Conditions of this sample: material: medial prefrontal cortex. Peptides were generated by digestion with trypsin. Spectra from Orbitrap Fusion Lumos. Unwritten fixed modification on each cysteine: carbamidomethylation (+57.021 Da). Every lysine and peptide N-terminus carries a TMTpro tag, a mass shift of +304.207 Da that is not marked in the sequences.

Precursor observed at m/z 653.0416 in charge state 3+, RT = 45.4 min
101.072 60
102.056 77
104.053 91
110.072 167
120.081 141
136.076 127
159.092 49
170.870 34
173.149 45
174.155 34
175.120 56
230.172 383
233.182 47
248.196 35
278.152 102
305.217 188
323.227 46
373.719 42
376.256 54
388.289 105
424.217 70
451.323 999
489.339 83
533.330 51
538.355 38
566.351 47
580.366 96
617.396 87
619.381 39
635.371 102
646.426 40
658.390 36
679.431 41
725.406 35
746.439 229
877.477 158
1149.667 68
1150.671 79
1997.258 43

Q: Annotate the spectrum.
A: 451.32 -> y_1, 580.37 -> y_2, 376.26 -> b_1, 489.34 -> b_2, 617.40 -> b_3, 746.44 -> b_4, 101.07 -> Q immonium, 102.06 -> E immonium, 120.08 -> F immonium, 305.22 -> intact tag

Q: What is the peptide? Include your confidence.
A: AIQELQFENEK
Reliability: 90%
Other possibilities: none

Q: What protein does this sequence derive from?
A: Synaptonemal complex protein 1 (Sycp1, Q62209), residues 144 to 154.

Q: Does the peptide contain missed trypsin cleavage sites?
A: Count: 0.